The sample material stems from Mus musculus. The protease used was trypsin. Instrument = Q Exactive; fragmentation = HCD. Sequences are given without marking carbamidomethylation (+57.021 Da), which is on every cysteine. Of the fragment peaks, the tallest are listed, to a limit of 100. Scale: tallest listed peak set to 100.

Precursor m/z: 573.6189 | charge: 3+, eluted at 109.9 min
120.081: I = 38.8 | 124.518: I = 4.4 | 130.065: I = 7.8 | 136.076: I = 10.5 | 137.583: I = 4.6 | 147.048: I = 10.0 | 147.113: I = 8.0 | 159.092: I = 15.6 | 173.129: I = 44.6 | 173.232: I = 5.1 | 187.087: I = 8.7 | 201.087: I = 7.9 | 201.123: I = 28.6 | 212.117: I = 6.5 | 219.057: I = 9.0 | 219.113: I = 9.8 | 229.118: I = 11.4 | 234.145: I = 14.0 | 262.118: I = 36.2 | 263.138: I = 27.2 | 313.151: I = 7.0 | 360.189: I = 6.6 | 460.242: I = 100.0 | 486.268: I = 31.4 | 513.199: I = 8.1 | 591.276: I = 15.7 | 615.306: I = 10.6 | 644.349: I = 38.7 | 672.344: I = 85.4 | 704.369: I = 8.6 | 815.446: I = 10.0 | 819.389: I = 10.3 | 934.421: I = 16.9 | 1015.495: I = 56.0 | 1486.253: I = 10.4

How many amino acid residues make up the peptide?
14 residues.

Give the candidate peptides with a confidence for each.
RELSWLDDLMPESK [99%]

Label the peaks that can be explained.
y1 at 147.11 | y2 at 234.15 | y4 at 460.24 | y5 at 591.28 | y6 at 704.37 | y7 at 819.39 | y8 at 934.42 | b4 at 486.27 | b5 at 672.34 | b8 at 1015.50 | a5 at 644.35 | int LS-CO at 173.13 | int LS at 201.12 | int LD at 229.12 | immonium W at 159.09

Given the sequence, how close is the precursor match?
The computed m/z is 573.6188; the error is therefore +0.2 ppm.